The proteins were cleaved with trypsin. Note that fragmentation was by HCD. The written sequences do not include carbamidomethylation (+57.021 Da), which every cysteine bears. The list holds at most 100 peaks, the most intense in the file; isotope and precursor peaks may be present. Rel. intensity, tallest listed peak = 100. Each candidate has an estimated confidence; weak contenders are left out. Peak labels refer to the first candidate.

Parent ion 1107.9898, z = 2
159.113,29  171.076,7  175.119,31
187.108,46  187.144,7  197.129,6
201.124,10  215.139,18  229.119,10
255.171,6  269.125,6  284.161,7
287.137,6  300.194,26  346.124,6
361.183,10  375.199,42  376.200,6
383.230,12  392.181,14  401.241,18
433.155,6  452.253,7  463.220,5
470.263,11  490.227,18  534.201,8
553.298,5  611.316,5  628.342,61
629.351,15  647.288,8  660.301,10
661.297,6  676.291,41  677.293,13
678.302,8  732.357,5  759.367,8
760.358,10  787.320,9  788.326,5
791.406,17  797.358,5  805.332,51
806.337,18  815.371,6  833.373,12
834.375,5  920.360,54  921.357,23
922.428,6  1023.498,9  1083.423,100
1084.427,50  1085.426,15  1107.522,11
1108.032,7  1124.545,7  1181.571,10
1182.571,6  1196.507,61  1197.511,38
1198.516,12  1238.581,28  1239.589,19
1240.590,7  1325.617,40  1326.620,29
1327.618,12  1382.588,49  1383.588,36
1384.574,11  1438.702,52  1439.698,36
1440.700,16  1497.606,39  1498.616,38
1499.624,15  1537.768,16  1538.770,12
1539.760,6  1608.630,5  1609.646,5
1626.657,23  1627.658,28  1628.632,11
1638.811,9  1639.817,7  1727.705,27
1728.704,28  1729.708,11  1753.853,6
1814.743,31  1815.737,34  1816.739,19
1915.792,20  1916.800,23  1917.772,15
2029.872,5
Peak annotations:
mz,ion
175.119,y1 +R
375.199,y3 +AE
490.227,y4 +D
676.291,y6 +GE
805.332,y7 +E
920.360,y8 +D
1083.423,y9 +Y
1196.507,y10 +L
1382.588,y11 +W
1497.606,y12 +D
1626.657,y13 +E
1727.705,y14 +T
1814.743,y15 +S
1915.792,y16 +T
187.108,b2 +SV
300.194,b3 +L
401.241,b4 +T
287.137,y2-NH3
787.320,y7-H2O
383.230,b4-H2O
470.263,b5-H2O
815.371,b8-H2O
159.113,a2
187.144,int. LT-CO
197.129,int. LT-H2O
215.139,int. LT
346.124,int. TED
433.155,int. STED
376.200,y3 13C
677.293,y6 13C
678.302,y6 13C2
788.326,y7-H2O 13C
806.337,y7 13C
921.357,y8 13C
1084.427,y9 13C
1085.426,y9 13C2
1197.511,y10 13C
1198.516,y10 13C2
1383.588,y11 13C
1498.616,y12 13C
1499.624,y12 13C2
1627.658,y13 13C
1728.704,y14 13C
1729.708,y14 13C2
1815.737,y15 13C
1816.739,y15 13C2
1916.800,y16 13C
Putative IDs: {"SVLTSTEDWLYDEGEDAER": "99%"}
Molecular formula: C94H139N23O39 | Calculated mass: 2213.9601 Da | Mass error: +2.3 ppm | Share of listed intensity explained: 65% | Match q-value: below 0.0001 | Order taken from the database: S1-V2, G14-E15, A17-E18
Likely co-fragmented peptide: DLYANTVLSGGTTMYPGIADR (2+, m/z 1108.04): b2 229.119, y3 361.183, b3 392.181, b4 463.220, y6 628.342, y7 791.406, y9 1023.498, y10 1124.545, y12 1238.581, y13 1325.617, y14 1438.702, y15 1537.768, y16 1638.811